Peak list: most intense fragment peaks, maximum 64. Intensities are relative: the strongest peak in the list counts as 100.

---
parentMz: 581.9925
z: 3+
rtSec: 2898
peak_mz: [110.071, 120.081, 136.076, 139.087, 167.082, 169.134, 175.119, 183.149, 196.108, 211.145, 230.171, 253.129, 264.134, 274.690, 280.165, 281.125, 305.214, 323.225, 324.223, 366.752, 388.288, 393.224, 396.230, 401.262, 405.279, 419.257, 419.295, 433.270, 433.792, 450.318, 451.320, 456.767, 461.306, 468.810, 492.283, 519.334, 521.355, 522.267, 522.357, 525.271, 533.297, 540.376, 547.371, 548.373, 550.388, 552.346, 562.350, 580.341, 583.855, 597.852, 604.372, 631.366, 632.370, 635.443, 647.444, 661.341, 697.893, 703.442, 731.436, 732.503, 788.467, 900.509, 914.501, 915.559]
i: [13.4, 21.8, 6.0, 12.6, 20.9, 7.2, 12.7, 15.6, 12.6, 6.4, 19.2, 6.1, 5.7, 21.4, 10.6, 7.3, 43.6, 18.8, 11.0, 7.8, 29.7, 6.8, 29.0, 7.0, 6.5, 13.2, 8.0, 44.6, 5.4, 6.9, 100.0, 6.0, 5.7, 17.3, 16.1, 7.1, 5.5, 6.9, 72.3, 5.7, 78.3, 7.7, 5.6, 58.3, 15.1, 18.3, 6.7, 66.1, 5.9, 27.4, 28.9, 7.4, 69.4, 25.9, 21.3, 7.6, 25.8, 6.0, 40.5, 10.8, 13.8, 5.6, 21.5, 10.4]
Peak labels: 451.320 y1 +K[+304.2071]; 522.357 y2 +A; 635.443 y3 +L; 732.503 y4 +P; 366.752 y4^2; 419.257 b1 +[+304.2071]-N; 533.297 b2 +N; 632.370 b3 +V; 731.436 b4 +V; 788.467 b5 +G; 401.262 y5-H3PO4^2; 915.559 y7-H3PO4; 914.501 b7-H3PO4; 604.372 a3; 703.442 a4; 305.214 tag ion
ID: [+304.2071]-NNVVGGS[+79.9663]PLAK[+304.2071]
Confidence in the match: near certain, 99%
PTMs: a TMTpro tag on the N-terminus, phosphorylation on S7 and a TMTpro tag on K11 | Formula: C61[13C]14H129N16[15N]4O24P | Bond coverage: 9 of 10 | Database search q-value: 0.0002 | Protein: E3 ubiquitin-protein ligase SH3RF3 (SH3RF3, Q8TEJ3) | Protein positions: 536-546

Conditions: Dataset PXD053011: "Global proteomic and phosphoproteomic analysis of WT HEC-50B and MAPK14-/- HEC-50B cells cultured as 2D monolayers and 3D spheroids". The material is from Homo sapiens. Recorded for this sample: strain: HEC-50B; material: cells; time: 12 days culture; extract: phosphopeptides (Fe-NTA enrichment); mixed conditions: wild type and MAPK14 knockout, 2D monolayer and 3D spheroid; fraction: 1. The protease used was trypsin. Spectra were acquired by HCD fragmentation; the instrument was Orbitrap Exploris 480.